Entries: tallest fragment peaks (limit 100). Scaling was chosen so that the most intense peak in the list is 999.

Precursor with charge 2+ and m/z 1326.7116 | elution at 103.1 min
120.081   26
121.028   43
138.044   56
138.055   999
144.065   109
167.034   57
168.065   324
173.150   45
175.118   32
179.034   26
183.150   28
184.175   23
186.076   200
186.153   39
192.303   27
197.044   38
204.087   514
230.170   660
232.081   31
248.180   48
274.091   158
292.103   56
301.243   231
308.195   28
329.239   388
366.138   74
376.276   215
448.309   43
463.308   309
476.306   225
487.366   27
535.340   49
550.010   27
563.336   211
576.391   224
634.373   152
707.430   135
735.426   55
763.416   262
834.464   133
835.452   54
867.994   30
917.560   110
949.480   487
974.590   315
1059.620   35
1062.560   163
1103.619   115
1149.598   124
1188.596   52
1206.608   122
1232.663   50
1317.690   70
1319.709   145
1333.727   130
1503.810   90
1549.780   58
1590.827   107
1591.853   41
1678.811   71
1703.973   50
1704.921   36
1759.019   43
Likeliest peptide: [+229.1629]-VFSAEADLSGITEEGPLMLSK[+229.1629]
Match probability: 0.99
Competing matches: nothing close
Modifications: a TMT 6/10/11-plex tag on the N-terminus and a TMT 6/10/11-plex tag on K21
Theoretical neutral mass: 2651.4134 Da
Matched intensity: 62%
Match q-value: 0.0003
Measured neutral mass: 2651.409 Da
Explained peaks:
120.081  F immonium
230.170  intact tag
301.243  a1
329.239  b1
376.276  y1
448.309  a2
463.308  y2
476.306  b2
535.340  a3
563.336  b3
576.391  y3
634.373  b4
707.430  y4
735.426  a5
763.416  b5
834.464  b6
917.560  y6
949.480  b7
974.590  y7
1062.560  b8
1103.619  y8
1149.598  b9
1188.596  b10-18
1206.608  b10
1232.663  y9
1317.690  parent-18^2
1319.709  b11
1333.727  y10
1503.810  y12
1549.780  b13
1678.811  b14
1703.973  y14

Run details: organism=Canis lupus familiaris. Digestion of the proteins employed trypsin. Instrument for these spectra: Q Exactive Plus.